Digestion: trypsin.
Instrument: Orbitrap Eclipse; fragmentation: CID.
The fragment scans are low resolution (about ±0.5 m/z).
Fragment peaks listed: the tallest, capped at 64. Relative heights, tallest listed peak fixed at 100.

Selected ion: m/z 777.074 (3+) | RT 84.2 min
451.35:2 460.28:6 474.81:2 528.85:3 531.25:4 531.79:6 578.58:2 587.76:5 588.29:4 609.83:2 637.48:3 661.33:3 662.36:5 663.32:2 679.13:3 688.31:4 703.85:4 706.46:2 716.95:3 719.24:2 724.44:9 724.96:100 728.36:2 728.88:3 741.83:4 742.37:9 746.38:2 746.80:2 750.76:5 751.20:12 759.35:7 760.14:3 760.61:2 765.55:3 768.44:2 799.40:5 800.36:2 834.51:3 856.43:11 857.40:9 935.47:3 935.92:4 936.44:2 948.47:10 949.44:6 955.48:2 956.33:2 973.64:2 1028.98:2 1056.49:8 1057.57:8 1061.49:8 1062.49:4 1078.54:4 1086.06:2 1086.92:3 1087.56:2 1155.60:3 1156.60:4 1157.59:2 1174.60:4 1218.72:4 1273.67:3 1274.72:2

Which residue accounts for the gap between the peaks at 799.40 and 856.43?
The spacing comes out at 57.03. That corresponds to glycine (G), residue mass 57.02.

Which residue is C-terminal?
The residue is arginine (R).

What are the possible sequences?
{"[+304.2071]-EQVGDDLLVTVGHSDWVR": "99%"}

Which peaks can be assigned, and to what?
m/z 460.28: y3
m/z 528.85: y9(2+)
m/z 637.48: b9(2+)
m/z 661.33: b3
m/z 662.36: y5
m/z 663.32: y5+i
m/z 799.40: y6
m/z 800.36: y6+i
m/z 834.51: b13(2+)
m/z 856.43: y7
m/z 935.47: b15(2+)
m/z 948.47: b6
m/z 949.44: b6+i
m/z 955.48: y8
m/z 1056.49: y9
m/z 1061.49: b7
m/z 1062.49: b7+i
m/z 1155.60: y10
m/z 1156.60: b8-H2O
m/z 1157.59: b8-H2O+i
m/z 1174.60: b8
m/z 1273.67: b9
m/z 1274.72: b9+i